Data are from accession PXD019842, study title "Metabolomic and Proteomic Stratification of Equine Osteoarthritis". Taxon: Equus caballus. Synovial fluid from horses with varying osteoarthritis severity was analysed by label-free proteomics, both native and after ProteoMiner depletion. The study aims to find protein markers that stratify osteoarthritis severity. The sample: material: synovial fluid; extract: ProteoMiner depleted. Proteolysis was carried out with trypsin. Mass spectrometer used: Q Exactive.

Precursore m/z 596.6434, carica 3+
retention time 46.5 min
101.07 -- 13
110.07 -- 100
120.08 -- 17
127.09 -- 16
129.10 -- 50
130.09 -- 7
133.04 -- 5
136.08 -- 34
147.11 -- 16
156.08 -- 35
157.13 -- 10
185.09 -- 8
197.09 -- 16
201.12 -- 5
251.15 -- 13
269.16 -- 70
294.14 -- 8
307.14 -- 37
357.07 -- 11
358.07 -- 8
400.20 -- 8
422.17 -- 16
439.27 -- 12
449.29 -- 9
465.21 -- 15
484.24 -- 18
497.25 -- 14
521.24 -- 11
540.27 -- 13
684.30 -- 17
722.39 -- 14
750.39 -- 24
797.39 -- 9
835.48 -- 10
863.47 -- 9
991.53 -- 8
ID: GPSRPSPALQLYVDC[Carbamidomethyl]K
Probability correct: 0.99
Could also be: none
Molecular formula: C78H126N22O24S | Monoisotopic mass: 1786.9036 Da | Bond coverage: 8 of 15 | Measured neutral mass: 1786.908 Da | Residues the ladder does not order: G1-A8
Assigned peaks: y1 147.11 | y2 307.14 | y3 422.17 | y4 521.24 | y5 684.30 | y6 797.39 | b8 750.39 | b9 863.47 | b10 991.53 | y1-H2O 129.10 | y1-NH3 130.09 | a2 127.09 | a8 722.39 | a9 835.48 | imm Q 101.07 | imm C(cam) 133.04 | imm Y 136.08